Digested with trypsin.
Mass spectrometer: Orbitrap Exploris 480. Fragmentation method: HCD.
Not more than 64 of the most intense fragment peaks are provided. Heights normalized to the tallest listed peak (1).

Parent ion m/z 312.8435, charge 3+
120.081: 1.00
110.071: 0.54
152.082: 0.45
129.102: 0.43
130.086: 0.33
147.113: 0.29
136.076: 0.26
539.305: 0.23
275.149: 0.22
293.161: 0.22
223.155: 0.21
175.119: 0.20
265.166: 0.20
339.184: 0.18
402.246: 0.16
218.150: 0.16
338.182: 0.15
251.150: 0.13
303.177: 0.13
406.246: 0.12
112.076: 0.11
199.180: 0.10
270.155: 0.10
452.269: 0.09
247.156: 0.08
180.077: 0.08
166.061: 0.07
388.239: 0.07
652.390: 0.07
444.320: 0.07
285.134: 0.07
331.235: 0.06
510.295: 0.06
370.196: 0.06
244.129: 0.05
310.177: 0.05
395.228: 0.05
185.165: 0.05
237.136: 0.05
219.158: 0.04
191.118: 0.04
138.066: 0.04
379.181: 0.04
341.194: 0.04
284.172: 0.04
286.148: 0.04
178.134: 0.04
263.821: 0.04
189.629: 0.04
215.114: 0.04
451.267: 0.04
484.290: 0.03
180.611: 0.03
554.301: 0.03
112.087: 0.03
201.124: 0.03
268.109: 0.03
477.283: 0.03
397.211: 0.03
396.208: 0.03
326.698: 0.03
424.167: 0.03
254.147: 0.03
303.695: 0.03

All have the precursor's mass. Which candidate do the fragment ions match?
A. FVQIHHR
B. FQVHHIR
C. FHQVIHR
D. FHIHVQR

FHIHVQR, listed as D.

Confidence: almost certain
Matched peaks: 110.07 [immonium H] | 112.09 [immonium R-NH3] | 120.08 [immonium F] | 175.12 [y1] | 263.82 [y6^3+] | 270.16 [y4^2+] | 285.13 [b2] | 286.15 [y2-NH3] | 303.18 [y2] | 326.70 [y5^2+] | 395.23 [y6^2+] | 402.25 [y3] | 539.31 [y4] | 652.39 [y5]